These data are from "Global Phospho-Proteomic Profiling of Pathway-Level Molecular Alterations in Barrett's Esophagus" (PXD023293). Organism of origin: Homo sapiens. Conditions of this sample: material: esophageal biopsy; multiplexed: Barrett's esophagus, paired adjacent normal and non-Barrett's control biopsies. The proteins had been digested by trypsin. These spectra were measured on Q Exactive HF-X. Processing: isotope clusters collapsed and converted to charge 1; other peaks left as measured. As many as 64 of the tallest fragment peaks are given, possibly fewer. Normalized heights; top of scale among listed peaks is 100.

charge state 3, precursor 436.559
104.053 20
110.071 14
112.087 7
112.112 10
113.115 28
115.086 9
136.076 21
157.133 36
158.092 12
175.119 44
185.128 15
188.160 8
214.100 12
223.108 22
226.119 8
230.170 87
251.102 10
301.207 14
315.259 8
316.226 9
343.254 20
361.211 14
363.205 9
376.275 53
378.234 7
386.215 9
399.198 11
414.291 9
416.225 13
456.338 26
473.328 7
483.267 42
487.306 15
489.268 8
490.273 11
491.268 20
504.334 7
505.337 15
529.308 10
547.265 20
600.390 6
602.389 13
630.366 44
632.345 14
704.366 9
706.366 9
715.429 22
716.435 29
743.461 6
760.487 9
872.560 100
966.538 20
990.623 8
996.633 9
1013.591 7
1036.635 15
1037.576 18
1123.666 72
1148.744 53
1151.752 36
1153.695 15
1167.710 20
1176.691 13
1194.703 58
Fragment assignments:
imm. M: 104.05
imm. R-NH3: 112.09
y1-NH3: 158.09
y1: 175.12
intact tag: 230.17
b1: 301.21
y3-CH4SO: 386.22
b2: 414.29
y4-CH4SO: 483.27
y4: 547.27
b4: 630.37
Suggested sequence: [+229.1629]-ALTDMPQM[+15.9949]R, 85%; alternatively another sequence or form, 15%
Modified residues: a TMT 6/10/11-plex tag on the N-terminus and oxidation on M8 | Elemental formula: C51[13C]4H95N14[15N]O17S2 | Calculated monoisotopic mass: 1306.6576 Da | Explained intensity: 23% | Bond coverage: 5 of 8 | From protein: Fibrinogen alpha chain (FGA, P02671) | Taxon: Homo sapiens | Observed mass: 1306.655 Da